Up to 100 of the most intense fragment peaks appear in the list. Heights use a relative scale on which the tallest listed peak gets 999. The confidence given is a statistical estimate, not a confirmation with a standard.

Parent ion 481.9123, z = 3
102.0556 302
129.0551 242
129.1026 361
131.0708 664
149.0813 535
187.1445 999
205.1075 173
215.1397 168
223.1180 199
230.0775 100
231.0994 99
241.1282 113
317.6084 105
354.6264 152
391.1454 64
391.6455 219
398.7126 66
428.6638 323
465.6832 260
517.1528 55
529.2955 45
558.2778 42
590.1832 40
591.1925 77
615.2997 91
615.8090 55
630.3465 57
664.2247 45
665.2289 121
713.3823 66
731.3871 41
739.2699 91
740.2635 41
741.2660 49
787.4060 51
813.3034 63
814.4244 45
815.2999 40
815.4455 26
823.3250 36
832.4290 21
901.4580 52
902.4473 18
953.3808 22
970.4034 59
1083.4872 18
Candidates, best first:
1) TLNDVNHENFIK (probable, 90%)
Mods: none | Molecular formula: C63H98N18O21 | Theoretical neutral mass: 1442.7154 Da | Precursor error: -0.2 ppm | Bonds covered: 4 of 11 | Protein match: Uncharacterized protein (PF3D7_1036900, A0A143ZYL5) | Position in protein: 294-305 | Measured neutral mass: 1442.715 Da
Annotation: immonium E = 102.06, y1-H2O = 129.10, a2 = 187.14, b2 = 215.14, y9(2+) = 558.28, y10(2+) = 615.30, y6 = 787.41, y7 = 901.46

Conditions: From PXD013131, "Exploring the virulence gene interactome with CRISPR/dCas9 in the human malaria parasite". The analysed material came from Plasmodium falciparum 3D7. Sample details: strain: 3D7. Enzyme: trypsin. The spectra come from Q Exactive HF-X, and fragmentation was by HCD.